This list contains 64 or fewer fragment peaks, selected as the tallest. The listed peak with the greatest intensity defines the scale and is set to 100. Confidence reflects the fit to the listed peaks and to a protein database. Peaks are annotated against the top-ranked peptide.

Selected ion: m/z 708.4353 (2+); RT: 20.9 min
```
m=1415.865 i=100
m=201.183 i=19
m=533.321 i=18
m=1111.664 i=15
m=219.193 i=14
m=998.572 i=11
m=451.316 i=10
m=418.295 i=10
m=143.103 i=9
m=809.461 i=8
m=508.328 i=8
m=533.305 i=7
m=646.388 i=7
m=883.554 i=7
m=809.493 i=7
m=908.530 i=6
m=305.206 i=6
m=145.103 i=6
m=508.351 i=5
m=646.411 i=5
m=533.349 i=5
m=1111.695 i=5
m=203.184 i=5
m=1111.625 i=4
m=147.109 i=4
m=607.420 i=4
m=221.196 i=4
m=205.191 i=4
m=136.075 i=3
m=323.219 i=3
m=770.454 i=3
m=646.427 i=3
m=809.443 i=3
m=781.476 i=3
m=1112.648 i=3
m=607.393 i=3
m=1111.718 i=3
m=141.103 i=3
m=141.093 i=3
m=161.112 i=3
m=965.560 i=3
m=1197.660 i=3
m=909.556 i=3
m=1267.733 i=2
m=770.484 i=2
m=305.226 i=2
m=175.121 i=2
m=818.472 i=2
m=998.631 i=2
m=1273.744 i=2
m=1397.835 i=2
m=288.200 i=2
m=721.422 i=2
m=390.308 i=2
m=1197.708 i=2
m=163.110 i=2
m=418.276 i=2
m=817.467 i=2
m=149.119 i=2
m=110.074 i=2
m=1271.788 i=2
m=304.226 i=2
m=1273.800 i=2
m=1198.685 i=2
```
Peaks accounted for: 451.32 y1 +K(itraq8) | 607.42 y3 +VG | 770.48 y4 +Y | 883.55 y5 +L | 998.57 y6 +D | 418.30 b1 +(itraq8)-I | 533.32 b2 +D | 646.41 b3 +L | 809.46 b4 +Y | 908.53 b5 +V | 965.56 b6 +G | 390.31 a1 | 781.48 a4 | 1415.87 precursor | 136.08 imm Y
Top hit: (itraq8)-IDLYVGK(itraq8), very high
Mods: an iTRAQ 8-plex tag on the N-terminus and an iTRAQ 8-plex tag on K7; Molecular formula: C52[13C]14H110N14[15N]2O17; Calculated mass: 1414.8645 Da; Intensity explained: 48%; Precursor neutral mass: 1414.856 Da; Residues the ladder does not order: none

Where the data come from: The sample analysed here came from Arachis hypogaea. Sample details: run type: fraction series; material: shell; extract: high-pH reversed-phase peptide fraction; itraq channels: mixed treatment conditions. The proteins underwent trypsin digestion. Analysis was carried out on TripleTOF 5600.